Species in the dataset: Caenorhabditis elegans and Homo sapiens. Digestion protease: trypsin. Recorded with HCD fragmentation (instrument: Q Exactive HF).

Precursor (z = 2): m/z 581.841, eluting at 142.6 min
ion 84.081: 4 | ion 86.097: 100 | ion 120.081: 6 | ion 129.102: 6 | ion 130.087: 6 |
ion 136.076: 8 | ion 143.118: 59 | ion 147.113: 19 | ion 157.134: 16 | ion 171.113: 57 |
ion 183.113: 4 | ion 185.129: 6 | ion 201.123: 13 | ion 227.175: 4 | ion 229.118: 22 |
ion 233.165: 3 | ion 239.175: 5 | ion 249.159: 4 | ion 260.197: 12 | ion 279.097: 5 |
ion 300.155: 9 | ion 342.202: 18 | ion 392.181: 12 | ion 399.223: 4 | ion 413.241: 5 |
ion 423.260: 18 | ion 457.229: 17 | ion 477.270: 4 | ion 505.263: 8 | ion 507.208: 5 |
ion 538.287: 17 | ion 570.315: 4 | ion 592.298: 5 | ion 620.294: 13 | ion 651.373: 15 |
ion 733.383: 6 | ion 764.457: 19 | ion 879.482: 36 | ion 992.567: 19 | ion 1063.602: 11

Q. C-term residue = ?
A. Lysine, K.

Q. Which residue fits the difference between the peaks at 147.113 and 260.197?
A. The step is 113.084; leucine or isoleucine (L/I) has residue mass 113.084 and matches it.

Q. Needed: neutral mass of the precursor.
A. 1161.667 Da, obtained as 2 × (m/z − 1.00728).

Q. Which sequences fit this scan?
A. VAIDLLDYIK (0.99)

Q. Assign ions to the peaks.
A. 86.097 (imm L/I), 143.118 (a2+), 171.113 (b2+), 879.482 (y7+), 229.118 (internal ID), 992.567 (y8+), 764.457 (y6+), 147.113 (y1+), 342.202 (internal IDL), 423.260 (y3+), 538.287 (y4+), 457.229 (internal DLLD), 157.134 (internal AI-CO), 651.373 (y5+), 201.123 (internal ID-CO), 392.181 (internal LDY), 260.197 (y2+), 1063.602 (y9+), 300.155 (internal AID), 136.076 (imm Y), 505.263 (internal LLDY), 130.087 (y1-NH3+), 129.102 (y1-H2O+), 185.129 (internal AI), 413.241 (internal AIDL), 279.097 (internal DY), 399.223 (b4+), 84.081 (imm K-NH3), 227.175 (internal LL)

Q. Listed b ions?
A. b2 and b4.

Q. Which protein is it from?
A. Endocytosis protein RME-8 (rme-8, G5ED36, Caenorhabditis elegans), residues 1725 to 1734.